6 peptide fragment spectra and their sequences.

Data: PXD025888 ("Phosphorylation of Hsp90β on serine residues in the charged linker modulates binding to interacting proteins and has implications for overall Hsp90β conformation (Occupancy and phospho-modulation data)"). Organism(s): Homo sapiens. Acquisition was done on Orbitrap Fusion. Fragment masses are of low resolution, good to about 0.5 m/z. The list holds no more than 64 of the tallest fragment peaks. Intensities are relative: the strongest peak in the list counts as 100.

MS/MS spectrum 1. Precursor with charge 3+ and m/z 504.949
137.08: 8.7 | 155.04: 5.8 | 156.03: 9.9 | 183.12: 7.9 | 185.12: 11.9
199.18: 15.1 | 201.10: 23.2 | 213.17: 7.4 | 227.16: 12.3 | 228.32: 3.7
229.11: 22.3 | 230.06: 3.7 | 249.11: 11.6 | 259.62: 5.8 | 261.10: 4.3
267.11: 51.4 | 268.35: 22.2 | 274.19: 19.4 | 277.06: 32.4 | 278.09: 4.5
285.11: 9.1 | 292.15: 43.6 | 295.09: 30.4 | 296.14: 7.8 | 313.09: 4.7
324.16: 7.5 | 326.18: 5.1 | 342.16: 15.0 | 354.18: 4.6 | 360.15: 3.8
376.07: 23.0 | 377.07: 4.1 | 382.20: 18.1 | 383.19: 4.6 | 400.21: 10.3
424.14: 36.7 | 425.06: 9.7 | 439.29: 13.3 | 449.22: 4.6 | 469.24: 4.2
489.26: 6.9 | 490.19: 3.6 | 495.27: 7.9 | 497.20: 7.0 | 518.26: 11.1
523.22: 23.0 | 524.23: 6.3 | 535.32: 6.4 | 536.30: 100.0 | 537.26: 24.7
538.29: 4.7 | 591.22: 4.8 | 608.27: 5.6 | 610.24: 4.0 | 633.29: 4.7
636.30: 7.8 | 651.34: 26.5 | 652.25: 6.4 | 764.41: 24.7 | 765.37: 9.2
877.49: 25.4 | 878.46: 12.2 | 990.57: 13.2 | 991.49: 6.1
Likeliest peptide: FFEVILIDPFHK(+8.01)
Match confidence: 99%
Mods: a heavy SILAC label on K12; Calculated mass: 1511.8268 Da; Bonds covered: 10 of 11; Source protein: Large ribosomal subunit protein eL15 (RPL15, P61313); Position in protein: 129-140
Peak annotations: 137.08 y1-H2O | 155.04 y1 | 267.11 a2 | 274.19 y2-H2O | 277.06 b2-H2O | 292.15 y2 | 295.09 b2 | 326.18 y5++ | 424.14 b3 | 425.06 b3 isotope | 439.29 y3 | 489.26 b8++ | 518.26 y4-H2O | 523.22 b4 | 524.23 b4 isotope | 536.30 y4 | 537.26 y4 isotope | 633.29 y5-H2O | 636.30 b5 | 651.34 y5 | 652.25 y5 isotope | 764.41 y6 | 765.37 y6 isotope | 877.49 y7 | 878.46 y7 isotope | 990.57 y8 | 991.49 y8 isotope

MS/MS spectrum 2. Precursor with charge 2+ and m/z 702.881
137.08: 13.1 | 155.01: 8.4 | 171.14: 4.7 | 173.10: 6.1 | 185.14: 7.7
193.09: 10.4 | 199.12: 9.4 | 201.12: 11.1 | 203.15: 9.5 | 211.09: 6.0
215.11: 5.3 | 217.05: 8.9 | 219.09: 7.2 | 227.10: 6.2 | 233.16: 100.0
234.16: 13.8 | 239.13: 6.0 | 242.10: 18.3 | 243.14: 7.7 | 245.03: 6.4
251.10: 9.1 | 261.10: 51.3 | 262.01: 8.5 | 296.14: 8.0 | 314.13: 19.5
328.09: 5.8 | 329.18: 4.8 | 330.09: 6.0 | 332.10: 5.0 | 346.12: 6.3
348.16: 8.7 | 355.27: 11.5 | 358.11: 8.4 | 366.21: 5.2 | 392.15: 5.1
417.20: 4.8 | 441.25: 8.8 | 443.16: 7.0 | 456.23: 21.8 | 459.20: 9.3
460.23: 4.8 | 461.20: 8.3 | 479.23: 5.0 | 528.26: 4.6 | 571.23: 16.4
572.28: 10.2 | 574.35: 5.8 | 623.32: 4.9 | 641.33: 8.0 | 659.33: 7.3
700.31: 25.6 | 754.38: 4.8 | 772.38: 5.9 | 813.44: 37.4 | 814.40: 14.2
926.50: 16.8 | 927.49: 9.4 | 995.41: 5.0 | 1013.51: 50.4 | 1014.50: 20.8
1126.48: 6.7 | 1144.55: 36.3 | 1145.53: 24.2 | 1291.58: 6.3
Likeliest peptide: LFMSLLEDTLSK(+8.01)
Match confidence: 99%
Mods: a heavy SILAC label on K12; Calculated mass: 1403.7462 Da; Bonds covered: 11 of 11; Source protein: Ubiquitin carboxyl-terminal hydrolase 48 (USP48, Q86UV5); Position in protein: 188-199
Peak annotations: 137.08 y1-H2O | 155.01 y1 | 233.16 a2 | 242.10 y2 | 261.10 b2 | 355.27 y3 | 392.15 b3 | 456.23 y4 | 461.20 b4-H2O | 479.23 b4 | 571.23 y5 | 574.35 b5-H2O | 700.31 y6 | 813.44 y7 | 814.40 y7 isotope | 926.50 y8 | 927.49 y8 isotope | 995.41 y9-H2O | 1013.51 y9 | 1014.50 y9 isotope | 1126.48 y10-H2O | 1144.55 y10 | 1291.58 y11

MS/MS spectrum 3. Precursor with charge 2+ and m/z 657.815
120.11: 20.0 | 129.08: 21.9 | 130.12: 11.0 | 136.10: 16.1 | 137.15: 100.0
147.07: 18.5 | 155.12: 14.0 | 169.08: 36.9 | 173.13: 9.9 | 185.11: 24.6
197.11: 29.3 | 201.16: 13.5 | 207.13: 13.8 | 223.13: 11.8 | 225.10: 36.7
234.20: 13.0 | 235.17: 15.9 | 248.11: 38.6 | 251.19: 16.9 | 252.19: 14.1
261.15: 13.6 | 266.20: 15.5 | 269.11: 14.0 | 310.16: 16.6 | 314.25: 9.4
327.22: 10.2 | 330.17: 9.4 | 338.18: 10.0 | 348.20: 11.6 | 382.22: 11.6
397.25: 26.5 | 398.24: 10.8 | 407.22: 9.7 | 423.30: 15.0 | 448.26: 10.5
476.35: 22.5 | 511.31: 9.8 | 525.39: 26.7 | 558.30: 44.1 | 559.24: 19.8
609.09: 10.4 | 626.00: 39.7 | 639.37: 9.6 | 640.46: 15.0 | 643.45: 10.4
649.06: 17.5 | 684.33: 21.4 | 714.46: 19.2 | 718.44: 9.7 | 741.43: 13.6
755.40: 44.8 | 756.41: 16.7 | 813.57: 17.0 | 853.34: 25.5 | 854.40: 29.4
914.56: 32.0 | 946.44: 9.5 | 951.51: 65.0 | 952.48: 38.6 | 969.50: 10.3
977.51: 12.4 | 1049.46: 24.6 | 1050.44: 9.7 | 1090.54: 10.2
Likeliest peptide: K(+8.01)EPVAGS(+79.97)PFER(+10.01)
Match confidence: 99%
Mods: a heavy SILAC label on K1, phosphorylation on S7 and a heavy SILAC label on R11; Calculated mass: 1313.6136 Da; Bonds covered: 5 of 10; Source protein: Hypermethylated in cancer 2 protein (HIC2, Q96JB3); Position in protein: 342-352
Peak annotations: 120.11 immonium F | 185.11 y1 | 248.11 b2-H2O | 266.20 b2 | 314.25 y2 | 330.17 b7-H3PO4++ | 525.39 y9++ | 558.30 y4 | 559.24 y4 isotope | 609.09 precursor-H3PO4++ | 649.06 precursor-H2O++ | 684.33 y6-H3PO4 | 755.40 y7-H3PO4 | 853.34 y7 | 854.40 b8 or y8-H3PO4 | 951.51 y9-H3PO4 | 1049.46 y9 | 1050.44 y9 isotope

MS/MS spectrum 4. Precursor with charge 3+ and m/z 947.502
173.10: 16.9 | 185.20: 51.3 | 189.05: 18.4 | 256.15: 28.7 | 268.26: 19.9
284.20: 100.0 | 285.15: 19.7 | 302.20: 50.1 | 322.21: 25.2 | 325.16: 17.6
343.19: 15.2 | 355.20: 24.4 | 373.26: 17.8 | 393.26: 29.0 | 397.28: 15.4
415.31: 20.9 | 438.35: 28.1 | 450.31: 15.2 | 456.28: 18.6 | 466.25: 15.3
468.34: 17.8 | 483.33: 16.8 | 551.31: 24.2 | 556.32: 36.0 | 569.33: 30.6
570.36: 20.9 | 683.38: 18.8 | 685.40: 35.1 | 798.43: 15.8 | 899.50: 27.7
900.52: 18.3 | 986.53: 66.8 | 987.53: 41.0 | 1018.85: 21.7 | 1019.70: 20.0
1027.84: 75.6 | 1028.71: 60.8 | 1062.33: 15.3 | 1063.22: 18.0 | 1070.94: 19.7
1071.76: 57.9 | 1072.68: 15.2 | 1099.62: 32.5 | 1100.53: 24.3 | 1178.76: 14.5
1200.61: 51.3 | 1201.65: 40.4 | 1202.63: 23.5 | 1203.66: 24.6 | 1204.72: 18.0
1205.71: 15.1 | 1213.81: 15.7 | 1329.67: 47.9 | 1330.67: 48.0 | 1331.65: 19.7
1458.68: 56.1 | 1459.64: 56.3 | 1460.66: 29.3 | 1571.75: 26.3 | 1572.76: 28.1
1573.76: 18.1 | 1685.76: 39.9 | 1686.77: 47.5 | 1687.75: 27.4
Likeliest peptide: TSIIATISPASLNLEETLSTLEYAHR(+10.01)
Match confidence: 99%
Mods: a heavy SILAC label on R26; Calculated mass: 2839.4843 Da; Bonds covered: 19 of 25; Source protein: Kinesin-like protein KIF11 (KIF11, P52732); Position in protein: 330-355
Peak annotations: 185.20 y1 | 189.05 b2 | 284.20 b3-H2O | 302.20 b3 | 322.21 y2 | 343.19 y5++ | 393.26 y3 | 397.28 b4-H2O | 415.31 b4 | 450.31 y7++ | 468.34 b5-H2O | 556.32 y4 | 569.33 b6-H2O | 685.40 y5 | 798.43 y6 | 899.50 y7 | 900.52 y7 isotope | 986.53 y8 | 987.53 y8 isotope | 1027.84 y18++ | 1070.94 y19++ | 1099.62 y9 | 1100.53 y9 isotope | 1200.61 y10 | 1201.65 y10 isotope | 1213.81 y22++ | 1329.67 y11 | 1330.67 y11 isotope | 1458.68 y12 | 1459.64 y12 isotope | 1571.75 y13 | 1572.76 y13 isotope | 1685.76 y14 | 1686.77 y14 isotope

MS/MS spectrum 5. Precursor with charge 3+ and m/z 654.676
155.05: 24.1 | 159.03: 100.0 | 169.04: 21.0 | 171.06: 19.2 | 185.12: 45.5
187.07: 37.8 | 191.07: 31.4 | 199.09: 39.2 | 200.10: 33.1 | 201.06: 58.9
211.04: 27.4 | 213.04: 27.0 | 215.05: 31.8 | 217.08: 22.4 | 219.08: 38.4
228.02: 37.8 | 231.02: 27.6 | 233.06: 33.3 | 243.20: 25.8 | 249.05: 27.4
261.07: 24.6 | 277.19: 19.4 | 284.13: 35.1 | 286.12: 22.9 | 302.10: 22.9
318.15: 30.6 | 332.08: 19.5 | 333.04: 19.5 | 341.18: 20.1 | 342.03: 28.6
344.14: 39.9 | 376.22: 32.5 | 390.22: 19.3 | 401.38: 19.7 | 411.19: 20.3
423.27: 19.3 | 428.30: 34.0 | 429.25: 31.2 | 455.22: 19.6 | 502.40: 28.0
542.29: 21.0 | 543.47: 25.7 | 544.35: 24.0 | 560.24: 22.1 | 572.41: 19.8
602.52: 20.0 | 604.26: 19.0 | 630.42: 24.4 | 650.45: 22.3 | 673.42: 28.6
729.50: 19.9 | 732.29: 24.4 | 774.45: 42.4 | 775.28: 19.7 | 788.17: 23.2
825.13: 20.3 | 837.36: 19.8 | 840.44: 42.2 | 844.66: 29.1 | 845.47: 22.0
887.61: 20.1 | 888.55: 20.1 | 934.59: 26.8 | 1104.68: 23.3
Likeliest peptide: SMNINLWSEITELLYK(+8.01)
Match confidence: 99%
Mods: a heavy SILAC label on K16; Calculated mass: 1961.0059 Da; Bonds covered: 8 of 15; Source protein: Leucine-rich PPR motif-containing protein, mitochondrial (LRPPRC, P42704); Position in protein: 551-566
Peak annotations: 155.05 y1 | 159.03 immonium W | 191.07 a2 | 201.06 b2-H2O | 219.08 b2 | 318.15 y2 | 542.29 b5-H2O | 543.47 y9-H2O++ | 544.35 y4 | 560.24 b5 | 673.42 y5 | 774.45 y6 | 775.28 y6 isotope | 887.61 y7

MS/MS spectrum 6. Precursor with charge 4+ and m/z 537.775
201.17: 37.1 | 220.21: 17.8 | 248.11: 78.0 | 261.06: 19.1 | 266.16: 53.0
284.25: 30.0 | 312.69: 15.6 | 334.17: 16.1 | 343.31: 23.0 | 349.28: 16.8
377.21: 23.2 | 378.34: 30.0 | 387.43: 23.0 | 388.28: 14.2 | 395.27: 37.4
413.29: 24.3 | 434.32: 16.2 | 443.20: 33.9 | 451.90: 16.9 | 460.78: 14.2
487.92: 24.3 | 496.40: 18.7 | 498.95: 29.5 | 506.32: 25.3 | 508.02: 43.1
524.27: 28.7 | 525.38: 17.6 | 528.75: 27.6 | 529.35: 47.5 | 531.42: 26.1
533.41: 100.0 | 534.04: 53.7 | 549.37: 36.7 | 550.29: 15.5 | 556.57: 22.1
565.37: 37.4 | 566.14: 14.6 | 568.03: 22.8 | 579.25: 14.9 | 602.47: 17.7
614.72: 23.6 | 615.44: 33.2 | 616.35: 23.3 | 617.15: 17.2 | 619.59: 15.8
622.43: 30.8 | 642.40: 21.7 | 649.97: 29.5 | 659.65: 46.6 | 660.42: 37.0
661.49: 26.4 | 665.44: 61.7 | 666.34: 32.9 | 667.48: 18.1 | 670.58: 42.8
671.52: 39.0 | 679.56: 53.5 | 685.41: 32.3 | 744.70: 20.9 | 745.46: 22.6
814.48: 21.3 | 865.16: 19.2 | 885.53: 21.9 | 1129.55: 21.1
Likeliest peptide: K(+8.01)EEEK(+8.01)MEVDEAEK(+8.01)K(+8.01)EEK(+8.01)
Match confidence: 99%
Mods: a heavy SILAC label on K1, a heavy SILAC label on K5, a heavy SILAC label on K13, a heavy SILAC label on K14 and a heavy SILAC label on K17; Calculated mass: 2147.0701 Da; Bonds covered: 13 of 16; Source protein: 26S proteasome non-ATPase regulatory subunit 1 (PSMD1, Q99460); Position in protein: 849-865
Peak annotations: 266.16 b2 | 284.25 y2 | 343.31 y5++ | 377.21 b3-H2O or y9+++ | 395.27 b3 | 413.29 y3 | 460.78 b7++ | 498.95 y8-H2O++ | 506.32 b4-H2O | 508.02 y8++ | 524.27 b4 | 533.41 precursor-H2O++++ | 549.37 y4 | 550.29 y4 isotope | 565.37 y9++ | 568.03 b9++ | 642.40 b5-H2O | 679.56 y11++ | 685.41 y5 | 814.48 y6 | 885.53 y7 | 1129.55 y9